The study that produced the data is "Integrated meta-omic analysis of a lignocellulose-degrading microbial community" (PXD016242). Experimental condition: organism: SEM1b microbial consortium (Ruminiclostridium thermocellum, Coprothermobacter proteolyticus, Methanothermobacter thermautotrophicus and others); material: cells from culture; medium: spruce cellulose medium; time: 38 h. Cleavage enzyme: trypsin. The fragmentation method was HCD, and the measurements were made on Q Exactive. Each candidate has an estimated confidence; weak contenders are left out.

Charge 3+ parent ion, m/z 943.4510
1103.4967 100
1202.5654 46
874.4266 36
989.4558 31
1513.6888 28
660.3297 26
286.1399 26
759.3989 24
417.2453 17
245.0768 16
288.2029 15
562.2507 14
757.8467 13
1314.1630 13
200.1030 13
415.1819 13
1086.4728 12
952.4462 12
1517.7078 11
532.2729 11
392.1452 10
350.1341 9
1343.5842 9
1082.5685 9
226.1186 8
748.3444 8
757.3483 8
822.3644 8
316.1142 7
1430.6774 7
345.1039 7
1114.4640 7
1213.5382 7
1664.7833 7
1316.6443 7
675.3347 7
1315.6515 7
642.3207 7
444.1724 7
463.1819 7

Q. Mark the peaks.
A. 288.2029 y2; 417.2453 y3; 532.2729 y4; 660.3297 y5; 759.3989 y6; 874.4266 y7; 989.4558 y8; 1103.4967 y9; 1202.5654 y10; 1315.6515 y11; 1430.6774 y12; 1517.7078 y13; 1664.7833 y14; 286.1399 b3; 415.1819 b4; 562.2507 b5; 675.3347 b6; 822.3644 b7; 1513.6888 b13; 757.3483 b13(2+); 642.3207 y5-H2O; 1086.4728 y9-NH3; 748.3444 b13-H2O(2+); 245.0768 DE internal; 316.1142 ADE internal; 345.1039 NDD internal; 350.1341 FSD internal; 392.1452 DEF internal; 444.1724 VNDD internal; 463.1819 ADEF internal; 757.8467 b13(2+) iso1; 1316.6443 y11 iso1

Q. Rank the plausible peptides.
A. VADEFIM(ox)VDKFSDIVNDDVQDELR
Match probability: 99%

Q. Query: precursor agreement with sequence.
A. Against the calculated m/z of 943.4480, the error is +3.2 ppm.

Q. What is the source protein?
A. 5-formaminoimidazole-4-carboxamide-1-(beta)-D-ribofuranosyl 5'-monophosphate synthetase (purP, O27269, Methanothermobacter thermautotrophicus), residues 62 to 85.

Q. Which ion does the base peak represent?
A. m/z 1103.4967 is assigned as y9, that is, the last 9 residues (NDDVQDELR), charge 1+.